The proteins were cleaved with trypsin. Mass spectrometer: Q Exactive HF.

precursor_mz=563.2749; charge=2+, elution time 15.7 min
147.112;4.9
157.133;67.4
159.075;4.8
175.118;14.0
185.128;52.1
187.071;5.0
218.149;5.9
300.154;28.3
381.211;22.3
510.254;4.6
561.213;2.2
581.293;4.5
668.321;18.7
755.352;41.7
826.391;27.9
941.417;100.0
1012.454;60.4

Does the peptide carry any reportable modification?
No reportable modification.

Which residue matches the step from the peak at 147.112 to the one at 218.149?
The interval measures 71.037 and matches alanine (A), residue mass 71.037.

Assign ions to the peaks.
147.11: y1
157.13: a2
159.08: AS internal
185.13: b2
187.07: AD internal
218.15: y2
300.15: b3
381.21: y3
510.25: y4
581.29: y5
668.32: y6
755.35: y7
826.39: y8
941.42: y9
1012.45: y10

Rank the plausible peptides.
IADASSAEYAK
Assignment confidence: 0.99